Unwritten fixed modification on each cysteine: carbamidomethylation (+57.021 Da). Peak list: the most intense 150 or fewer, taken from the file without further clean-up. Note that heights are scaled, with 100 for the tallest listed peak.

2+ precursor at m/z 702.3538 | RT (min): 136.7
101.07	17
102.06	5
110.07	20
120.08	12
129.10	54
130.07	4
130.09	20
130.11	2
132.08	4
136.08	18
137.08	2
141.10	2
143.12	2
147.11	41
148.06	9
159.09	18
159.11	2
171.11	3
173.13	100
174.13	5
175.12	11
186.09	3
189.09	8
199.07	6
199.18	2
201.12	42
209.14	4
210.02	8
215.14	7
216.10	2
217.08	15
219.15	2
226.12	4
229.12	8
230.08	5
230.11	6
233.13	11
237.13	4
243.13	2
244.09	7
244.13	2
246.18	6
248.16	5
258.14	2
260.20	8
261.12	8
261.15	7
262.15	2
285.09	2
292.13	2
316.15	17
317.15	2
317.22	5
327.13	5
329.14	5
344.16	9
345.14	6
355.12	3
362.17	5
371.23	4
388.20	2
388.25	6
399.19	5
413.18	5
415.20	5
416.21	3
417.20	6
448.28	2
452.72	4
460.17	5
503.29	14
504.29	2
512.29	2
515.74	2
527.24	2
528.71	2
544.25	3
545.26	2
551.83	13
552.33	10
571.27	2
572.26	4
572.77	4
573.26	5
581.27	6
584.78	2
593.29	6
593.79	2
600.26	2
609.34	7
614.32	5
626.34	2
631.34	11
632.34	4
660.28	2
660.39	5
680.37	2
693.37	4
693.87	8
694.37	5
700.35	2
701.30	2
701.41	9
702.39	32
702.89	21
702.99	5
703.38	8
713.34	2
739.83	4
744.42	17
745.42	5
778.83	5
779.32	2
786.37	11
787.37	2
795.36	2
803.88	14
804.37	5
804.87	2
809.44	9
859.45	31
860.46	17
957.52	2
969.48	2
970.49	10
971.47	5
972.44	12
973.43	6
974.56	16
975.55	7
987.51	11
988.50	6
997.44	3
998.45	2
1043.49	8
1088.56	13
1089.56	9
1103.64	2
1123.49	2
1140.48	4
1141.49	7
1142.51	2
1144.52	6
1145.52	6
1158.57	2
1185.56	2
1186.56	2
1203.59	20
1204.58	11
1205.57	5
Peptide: SLDTQDLQDQLK
Probability: 99%
Runners-up: none found
Mods: none | Theoretical neutral mass: 1402.6940 Da | Protein match: TRAF3-interacting JNK-activating modulator (TRAF3IP3, Q9Y228) | Protein's organism: Homo sapiens | Stretches of unproven order: S1-L2
Fragment assignments: 173.13 (a2) | 129.10 (y1-H2O) | 201.12 (b2) | 147.11 (y1) | 859.45 (y7) | 1203.59 (y10) | 130.09 (y1-NH3) | 101.07 (imm(Q)) | 744.42 (y6) | 316.15 (b3) | 217.08 (int. DT) | 503.29 (y4) | 1088.56 (y9) | 1204.58 (y10 M+1) | 987.51 (y8) | 631.34 (y5) | 970.49 (y8-NH3) | 1089.56 (y9 M+1) | 260.20 (y2) | 189.09 (int. DT-CO) | 229.12 (int. LD) | 244.09 (int. QD) | 593.29 (y10-H2O^2+) | 388.25 (y3) | 230.11 (int. TQ) | 199.07 (int. DT-H2O) | 417.20 (b4) | 345.14 (int. DTQ) | 460.17 (int. DTQD) | 174.13 (a2 M+1) | 327.13 (int. DTQ-H2O) | 399.19 (b4-H2O) | 745.42 (y6 M+1) | 614.32 (y5-NH3) | 632.34 (y5 M+1) | 371.23 (y3-NH3) | 527.24 (b5-H2O) | 1186.56 (y10-NH3) | 216.10 (int. QD-CO) | 130.11 (y1-H2O M+1) | 593.79 (y10-H2O^2+ M+1) | 317.15 (b3 M+1) | 504.29 (y4 M+1) | 660.28 (b6)

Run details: organism=Homo sapiens. Conditions of this sample: material: peripheral blood mononuclear cell nuclear extract; treatment: none (nuclear proteome); extract: nuclear extract, FASP digest; method: label-free, SAX fractionation; fraction: SAX pH 8. Fragmentation: HCD.